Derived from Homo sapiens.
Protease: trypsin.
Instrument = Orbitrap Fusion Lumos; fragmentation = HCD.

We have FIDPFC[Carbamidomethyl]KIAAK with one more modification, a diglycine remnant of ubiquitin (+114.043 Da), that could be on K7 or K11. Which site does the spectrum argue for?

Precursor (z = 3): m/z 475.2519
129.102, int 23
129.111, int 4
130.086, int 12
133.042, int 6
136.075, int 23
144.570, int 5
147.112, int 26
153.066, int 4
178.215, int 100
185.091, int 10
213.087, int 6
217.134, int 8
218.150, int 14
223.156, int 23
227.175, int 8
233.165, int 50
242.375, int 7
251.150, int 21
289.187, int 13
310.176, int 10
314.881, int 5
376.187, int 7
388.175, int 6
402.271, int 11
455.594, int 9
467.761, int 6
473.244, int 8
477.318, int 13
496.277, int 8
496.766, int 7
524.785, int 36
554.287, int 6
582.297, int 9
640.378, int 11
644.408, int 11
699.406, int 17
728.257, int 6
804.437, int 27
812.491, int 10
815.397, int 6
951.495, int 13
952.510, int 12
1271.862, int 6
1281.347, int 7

The modification must be on K7, not on K11, to fit y1 at 147.112, y2 at 218.150 and y3 at 289.187. Site assignment: K7 (FIDPFC[Carbamidomethyl]K[GG]IAAK).

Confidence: 99%
Labelled peaks:
* 233.165 = a2
* 524.785 = y8++
* 804.437 = y6
* 147.112 = y1
* 129.102 = y1-H2O
* 218.150 = y2
* 289.187 = y3
* 130.086 = y1-NH3
* 644.408 = y5
* 402.271 = y4
* 582.297 = y9++
* 473.244 = b4
* 376.187 = b3
* 133.042 = imm(C(cam))